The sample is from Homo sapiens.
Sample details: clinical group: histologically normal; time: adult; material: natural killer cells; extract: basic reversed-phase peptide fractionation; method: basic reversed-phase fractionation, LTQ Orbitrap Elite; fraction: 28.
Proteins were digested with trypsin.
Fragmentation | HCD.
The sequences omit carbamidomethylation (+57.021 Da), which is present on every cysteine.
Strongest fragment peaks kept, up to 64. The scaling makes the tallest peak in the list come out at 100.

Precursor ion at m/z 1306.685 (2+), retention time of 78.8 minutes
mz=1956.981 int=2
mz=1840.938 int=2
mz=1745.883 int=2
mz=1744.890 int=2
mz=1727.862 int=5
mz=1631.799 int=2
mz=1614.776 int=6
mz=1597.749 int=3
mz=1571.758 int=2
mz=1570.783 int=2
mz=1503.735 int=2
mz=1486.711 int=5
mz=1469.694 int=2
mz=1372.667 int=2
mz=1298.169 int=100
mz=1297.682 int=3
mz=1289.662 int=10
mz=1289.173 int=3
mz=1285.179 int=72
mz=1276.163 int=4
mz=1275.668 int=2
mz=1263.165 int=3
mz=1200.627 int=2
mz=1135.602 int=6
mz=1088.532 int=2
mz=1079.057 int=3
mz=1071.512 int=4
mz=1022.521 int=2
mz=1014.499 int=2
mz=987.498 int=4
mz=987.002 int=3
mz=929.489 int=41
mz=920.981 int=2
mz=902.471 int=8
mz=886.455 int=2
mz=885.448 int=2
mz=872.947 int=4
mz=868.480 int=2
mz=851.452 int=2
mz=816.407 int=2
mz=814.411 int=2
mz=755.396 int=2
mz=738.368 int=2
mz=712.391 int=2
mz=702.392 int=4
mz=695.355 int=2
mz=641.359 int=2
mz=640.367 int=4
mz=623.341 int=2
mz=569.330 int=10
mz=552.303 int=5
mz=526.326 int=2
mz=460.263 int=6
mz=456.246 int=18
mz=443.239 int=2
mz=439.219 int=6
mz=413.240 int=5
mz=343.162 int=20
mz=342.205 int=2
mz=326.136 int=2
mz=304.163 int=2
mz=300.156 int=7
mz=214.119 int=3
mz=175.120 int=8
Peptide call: [Carbamyl]-AVEILADIIQNSTLGEAEIERER, 0.99
Modified residues: carbamylation on the N-terminus; Calculated monoisotopic mass: 2611.3453 Da; Intensity explained: 70%; Backbone bonds with an ion: 16 of 22; Protein match: Mitochondrial-processing peptidase subunit beta (PMPCB, O75439); Measured neutral mass: 2611.355 Da; Residues the ladder does not order: A1-V2, S12-L14, G15-E16, A17-E18, I19-E20
Peak assignments:
mz=1956.981 int=2 unknown
mz=1840.938 int=2 y16-NH3+
mz=1745.883 int=2 y15+ iso1
mz=1744.890 int=2 y15+
mz=1727.862 int=5 y15-NH3+
mz=1631.799 int=2 y14+
mz=1614.776 int=6 y14-NH3+
mz=1597.749 int=3 unknown
mz=1571.758 int=2 unknown
mz=1570.783 int=2 unknown
mz=1503.735 int=2 y13+
mz=1486.711 int=5 y13-NH3+
mz=1469.694 int=2 unknown
mz=1372.667 int=2 y12-NH3+
mz=1298.169 int=100 prec-NH3++
mz=1297.682 int=3 prec-H2O++
mz=1289.662 int=10 unknown
mz=1289.173 int=3 unknown
mz=1285.179 int=72 unknown
mz=1276.163 int=4 unknown
mz=1275.668 int=2 unknown
mz=1263.165 int=3 unknown
mz=1200.627 int=2 unknown
mz=1135.602 int=6 y20++
mz=1088.532 int=2 y9+
mz=1079.057 int=3 y19++
mz=1071.512 int=4 y9-NH3+
mz=1022.521 int=2 y18++
mz=1014.499 int=2 unknown
mz=987.498 int=4 y17++ iso1
mz=987.002 int=3 y17++
mz=929.489 int=41 y16++
mz=920.981 int=2 y16-NH3++
mz=902.471 int=8 y7+
mz=886.455 int=2 y7-NH3+ iso1
mz=885.448 int=2 y7-NH3+
mz=872.947 int=4 y15++
mz=868.480 int=2 b8+
mz=851.452 int=2 unknown
mz=816.407 int=2 y14++
mz=814.411 int=2 y6-NH3+
mz=755.396 int=2 b7+
mz=738.368 int=2 unknown
mz=712.391 int=2 unknown
mz=702.392 int=4 y5+
mz=695.355 int=2 y12++
mz=641.359 int=2 unknown
mz=640.367 int=4 b6+
mz=623.341 int=2 unknown
mz=569.330 int=10 b5+
mz=552.303 int=5 unknown
mz=526.326 int=2 unknown
mz=460.263 int=6 y3+
mz=456.246 int=18 b4+
mz=443.239 int=2 y3-NH3+
mz=439.219 int=6 unknown
mz=413.240 int=5 int(ILAD)
mz=343.162 int=20 b3+
mz=342.205 int=2 int(VEI)
mz=326.136 int=2 unknown
mz=304.163 int=2 y2+
mz=300.156 int=7 int(LAD)
mz=214.119 int=3 b2+
mz=175.120 int=8 y1+